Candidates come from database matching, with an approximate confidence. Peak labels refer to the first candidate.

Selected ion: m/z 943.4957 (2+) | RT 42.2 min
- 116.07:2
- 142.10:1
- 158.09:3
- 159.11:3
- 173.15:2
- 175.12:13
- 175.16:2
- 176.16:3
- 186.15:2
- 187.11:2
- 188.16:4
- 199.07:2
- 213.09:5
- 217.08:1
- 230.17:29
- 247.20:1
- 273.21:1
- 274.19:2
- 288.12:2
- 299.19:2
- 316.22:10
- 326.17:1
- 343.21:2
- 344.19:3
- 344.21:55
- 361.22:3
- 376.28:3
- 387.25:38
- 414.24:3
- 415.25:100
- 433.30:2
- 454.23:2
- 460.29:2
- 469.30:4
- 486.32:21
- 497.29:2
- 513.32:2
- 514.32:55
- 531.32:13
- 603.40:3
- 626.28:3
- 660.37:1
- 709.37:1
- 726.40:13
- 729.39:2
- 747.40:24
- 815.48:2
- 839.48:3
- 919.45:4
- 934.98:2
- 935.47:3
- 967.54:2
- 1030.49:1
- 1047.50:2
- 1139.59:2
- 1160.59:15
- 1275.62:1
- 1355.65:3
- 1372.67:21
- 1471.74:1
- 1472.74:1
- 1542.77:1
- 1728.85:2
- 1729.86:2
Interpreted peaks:
175.12 y(1) +R
274.19 y(2) +V
361.22 y(3) +S
460.29 y(4) +V
531.32 y(5) +A
660.37 y(6) +E
747.40 y(7) +S
919.45 y(9) +GD
1047.50 y(10) +Q
1160.59 y(11) +I
1275.62 y(12) +D
1372.67 y(13) +P
1471.74 y(14) +V
1542.77 y(15) +A
344.21 b(1) +(+229.16)-N
415.25 b(2) +A
514.32 b(3) +V
726.40 b(5) +PD
839.48 b(6) +I
967.54 b(7) +Q
1139.59 b(9) +GD
1355.65 b(11) +SE
158.09 y(1)-NH3
343.21 y(3)-H2O
344.19 y(3)-NH3
513.32 y(5)-H2O
729.39 y(7)-H2O
1030.49 y(10)-NH3
497.29 b(3)-NH3
709.37 b(5)-NH3
316.22 a(1)
387.25 a(2)
486.32 a(3)
934.98 precursor-NH3²⁺
159.11 int(VS-CO)
187.11 int(VS)
199.07 int(SE-H2O)
213.09 int(PD)
217.08 int(SE)
288.12 int(SEA)
326.17 int(PDI)
454.23 int(PDIQ)
626.28 int(PDIQGD)
230.17 cleaved tag
935.47 precursor-NH3²⁺+i
1472.74 y(14)+i
ID: (+229.16)-NAVPDIQGDSEAVSVR 0.99
Theoretical neutral mass: 1884.9744 Da; Explained intensity: 92%; Protein: cAMP-dependent protein kinase inhibitor gamma (Pkig, O70139); Residues: 21-36; Species: Mus musculus; Observed mass: 1884.977 Da

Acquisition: The biological source of the sample is Mus musculus. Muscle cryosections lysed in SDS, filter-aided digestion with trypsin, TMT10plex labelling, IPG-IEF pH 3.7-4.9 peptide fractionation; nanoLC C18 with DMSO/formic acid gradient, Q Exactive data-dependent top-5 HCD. The sample: strain: C57BL/6 background; material: tibialis anterior muscle; health: mixed: healthy and Duchenne muscular dystrophy models; time: 16 weeks of age; multiplexed genotypes: wild type, mdx, mdx52 (3 mice each); fraction: IEF fraction 16. Digestion was done with trypsin. The spectra come from Q Exactive, and fragmentation was by HCD.